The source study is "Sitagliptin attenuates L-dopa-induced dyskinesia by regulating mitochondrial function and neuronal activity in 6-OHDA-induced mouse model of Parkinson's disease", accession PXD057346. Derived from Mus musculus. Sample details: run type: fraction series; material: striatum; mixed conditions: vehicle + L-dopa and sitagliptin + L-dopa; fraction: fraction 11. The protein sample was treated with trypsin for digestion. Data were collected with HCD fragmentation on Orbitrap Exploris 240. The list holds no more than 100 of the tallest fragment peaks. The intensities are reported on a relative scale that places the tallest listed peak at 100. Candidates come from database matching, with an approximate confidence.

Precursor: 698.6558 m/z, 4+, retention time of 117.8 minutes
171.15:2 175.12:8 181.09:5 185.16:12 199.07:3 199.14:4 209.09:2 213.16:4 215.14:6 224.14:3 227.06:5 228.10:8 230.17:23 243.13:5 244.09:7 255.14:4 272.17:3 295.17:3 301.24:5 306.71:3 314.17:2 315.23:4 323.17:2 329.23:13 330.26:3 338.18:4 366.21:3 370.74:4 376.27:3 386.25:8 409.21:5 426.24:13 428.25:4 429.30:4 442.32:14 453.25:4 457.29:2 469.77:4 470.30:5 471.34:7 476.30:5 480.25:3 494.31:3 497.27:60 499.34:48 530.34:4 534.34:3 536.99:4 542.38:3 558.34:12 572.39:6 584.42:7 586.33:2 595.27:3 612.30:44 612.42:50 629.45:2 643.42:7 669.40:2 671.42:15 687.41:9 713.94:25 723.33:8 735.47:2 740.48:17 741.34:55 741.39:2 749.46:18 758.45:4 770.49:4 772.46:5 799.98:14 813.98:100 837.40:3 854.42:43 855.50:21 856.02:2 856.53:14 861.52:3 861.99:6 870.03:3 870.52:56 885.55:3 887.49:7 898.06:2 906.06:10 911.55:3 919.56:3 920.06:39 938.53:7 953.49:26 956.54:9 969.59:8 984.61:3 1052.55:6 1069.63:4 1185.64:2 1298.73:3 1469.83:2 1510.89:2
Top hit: (+229.16)-VLGLQDTIK(+229.16)AELVVIEDAAT(-18.01)PR - 90%
Modified residues: a TMT 6/10/11-plex tag on the N-terminus, a TMT 6/10/11-plex tag on K9 and dehydration on T20
Explained intensity: 82%
Precursor neutral mass: 2790.594 Da
Residues the ladder does not order: A19-T20
Assigned peaks:
175.12	y1
272.17	y2
426.24	y4
497.27	y5
612.30	y6
741.34	y7
854.42	y8
953.49	y9
1052.55	y10
861.99	y14++
329.23	b1
442.32	b2
499.34	b3
612.42	b4
740.48	b5
855.50	b6
956.54	b7
1069.63	b8
713.94	b9++
749.46	b10++
813.98	b11++
870.52	b12++
920.06	b13++
969.59	b14++
255.14	y2-NH3
338.18	y3-NH3
409.21	y4-NH3
480.25	y5-NH3
595.27	y6-NH3
723.33	y7-H2O
837.40	y8-NH3
938.53	b7-H2O
861.52	b12-H2O++
911.55	b13-NH3++
301.24	a1
471.34	a3
584.42	a4
171.15	int(VV-CO)
181.09	int(T(-18.01)P)
185.16	int(LV-CO)
199.14	int(VV)
213.16	int(LV)
215.14	int(TI)
243.13	int(EL)
244.09	int(QD)
314.17	int(AEL)
323.17	int(AAT(-18.01)P)
429.30	int(K(+229.16)A)
542.38	int(IK(+229.16)A)
558.34	int(K(+229.16)AE)
572.39	int(TIK(+229.16))
643.42	int(TIK(+229.16)A)
671.42	int(IK(+229.16)AE)
687.41	int(DTIK(+229.16))
230.17	tag ion